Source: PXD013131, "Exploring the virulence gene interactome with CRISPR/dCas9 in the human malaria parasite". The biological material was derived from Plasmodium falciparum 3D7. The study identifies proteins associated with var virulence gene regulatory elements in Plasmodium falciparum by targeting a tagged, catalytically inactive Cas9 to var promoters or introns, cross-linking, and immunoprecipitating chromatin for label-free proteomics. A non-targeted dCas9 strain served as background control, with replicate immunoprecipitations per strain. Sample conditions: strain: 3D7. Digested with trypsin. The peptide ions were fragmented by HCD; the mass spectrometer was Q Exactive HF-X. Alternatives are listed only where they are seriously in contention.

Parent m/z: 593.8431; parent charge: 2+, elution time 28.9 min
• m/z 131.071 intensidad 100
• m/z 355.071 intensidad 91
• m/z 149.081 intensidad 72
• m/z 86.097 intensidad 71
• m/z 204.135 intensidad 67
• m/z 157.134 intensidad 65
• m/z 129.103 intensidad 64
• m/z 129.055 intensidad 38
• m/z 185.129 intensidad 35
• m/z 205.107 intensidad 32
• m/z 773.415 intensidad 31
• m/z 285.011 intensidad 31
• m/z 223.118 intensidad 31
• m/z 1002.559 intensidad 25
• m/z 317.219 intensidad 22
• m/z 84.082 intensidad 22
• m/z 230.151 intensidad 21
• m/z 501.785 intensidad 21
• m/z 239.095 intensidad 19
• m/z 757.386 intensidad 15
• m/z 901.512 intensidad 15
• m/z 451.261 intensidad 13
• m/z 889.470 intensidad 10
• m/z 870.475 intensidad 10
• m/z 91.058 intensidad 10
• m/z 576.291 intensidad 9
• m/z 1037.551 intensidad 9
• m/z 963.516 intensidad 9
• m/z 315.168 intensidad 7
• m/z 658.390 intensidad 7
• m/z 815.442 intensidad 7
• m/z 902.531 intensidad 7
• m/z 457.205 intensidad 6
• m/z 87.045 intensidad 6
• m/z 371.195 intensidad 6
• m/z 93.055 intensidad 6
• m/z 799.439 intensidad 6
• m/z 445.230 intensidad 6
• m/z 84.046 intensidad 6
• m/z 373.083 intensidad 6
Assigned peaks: 84.08 (imm K-NH3), 86.10 (imm L/I), 129.10 (y1-H2O), 157.13 (a2), 185.13 (b2), 204.14 (y2), 317.22 (y3), 451.26 (y8++), 457.21 (int DNNL), 501.79 (y9++), 658.39 (y6), 757.39 (b7), 773.42 (y7), 870.48 (b8), 901.51 (y8), 1002.56 (y9)
Match: ALTKDNNLLGK
Probability correct: 99%
Mods: none
Chemical formula: C51H91N15O17
Precursor mass error: -0.1 ppm
Share of listed intensity explained: 47%
Neutral mass: 1185.672 Da